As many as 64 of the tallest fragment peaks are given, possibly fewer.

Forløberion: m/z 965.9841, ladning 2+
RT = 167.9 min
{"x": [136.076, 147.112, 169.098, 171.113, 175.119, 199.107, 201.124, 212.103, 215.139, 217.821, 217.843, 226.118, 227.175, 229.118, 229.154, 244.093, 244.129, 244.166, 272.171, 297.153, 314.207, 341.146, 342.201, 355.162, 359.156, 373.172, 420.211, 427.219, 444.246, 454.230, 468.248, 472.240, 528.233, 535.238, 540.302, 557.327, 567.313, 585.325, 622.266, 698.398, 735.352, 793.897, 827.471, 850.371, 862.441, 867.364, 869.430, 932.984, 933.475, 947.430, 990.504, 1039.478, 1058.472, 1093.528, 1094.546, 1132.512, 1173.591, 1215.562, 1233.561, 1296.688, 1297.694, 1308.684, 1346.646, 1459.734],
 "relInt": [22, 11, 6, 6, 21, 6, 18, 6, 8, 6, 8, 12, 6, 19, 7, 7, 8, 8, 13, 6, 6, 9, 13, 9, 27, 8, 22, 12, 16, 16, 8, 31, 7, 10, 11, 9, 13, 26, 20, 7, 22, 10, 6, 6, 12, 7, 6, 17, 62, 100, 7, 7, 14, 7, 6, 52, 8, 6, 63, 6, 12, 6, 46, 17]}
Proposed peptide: SGVDLLLTGQPDLSDSGEK (very high)
Calculated mass: 1929.9531 Da
Error: +0.3 ppm
Bond coverage: 13 of 18
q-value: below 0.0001
Source protein: Uncharacterized protein LOC790938 (zgc:158423, A1A5Y9)
Position in protein: 265-283
Organism: Danio rerio
Neutral mass: 1929.954 Da
Marked peaks:
ion	m/z
y1	147.112
int LS	201.124
int LT	215.139
b3-H2O	226.118
int LL	227.175
int DL	229.118
b3	244.129
b4-H2O	341.146
int DLL	342.201
b4	359.156
y4	420.211
a5	444.246
b5-H2O	454.230
b5	472.240
int PDLSD	528.233
y5	535.238
a6	557.327
b6-H2O	567.313
b6	585.325
y6	622.266
y7	735.352
y8	850.371
y9	947.430
y10-NH3	1058.472
y11	1132.512
y12-H2O	1215.562
y12	1233.561
y13	1346.646
y14	1459.734

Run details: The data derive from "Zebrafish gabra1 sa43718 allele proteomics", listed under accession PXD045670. Sample from Danio rerio. The sample: material: whole brain homogenate. The proteins had been digested by trypsin. Instrument used: Q Exactive.